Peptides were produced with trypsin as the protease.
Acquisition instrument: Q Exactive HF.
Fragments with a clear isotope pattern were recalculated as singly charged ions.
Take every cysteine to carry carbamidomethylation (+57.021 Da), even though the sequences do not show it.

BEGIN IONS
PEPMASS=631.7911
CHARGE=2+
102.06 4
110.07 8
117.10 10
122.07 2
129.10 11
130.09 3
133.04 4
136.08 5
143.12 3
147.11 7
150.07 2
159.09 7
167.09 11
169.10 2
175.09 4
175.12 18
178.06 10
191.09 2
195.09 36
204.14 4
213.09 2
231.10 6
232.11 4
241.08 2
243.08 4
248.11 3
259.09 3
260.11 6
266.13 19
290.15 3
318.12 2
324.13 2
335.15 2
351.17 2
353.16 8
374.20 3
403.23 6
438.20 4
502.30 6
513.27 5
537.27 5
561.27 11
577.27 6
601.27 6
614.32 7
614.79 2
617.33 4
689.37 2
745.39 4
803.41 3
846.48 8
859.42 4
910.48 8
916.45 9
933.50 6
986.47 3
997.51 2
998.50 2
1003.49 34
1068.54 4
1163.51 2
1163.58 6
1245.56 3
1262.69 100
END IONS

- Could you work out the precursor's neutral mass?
  Result 1261.568 Da; calc: (m/z − 1.00728) × 2.

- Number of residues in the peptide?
  11 residues long.

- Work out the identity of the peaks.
  y1: 175.12
y2: 290.15
y3: 403.23
y4: 502.30
y5: 617.33
y6: 745.39
y7: 859.42
y8: 916.45
y9: 1003.49
y10: 1163.51
b2: 260.11
a2: 232.11
immonium C(cam): 133.04

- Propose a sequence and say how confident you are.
  VCSGNQDVIDR
Estimated confidence: confident, 99%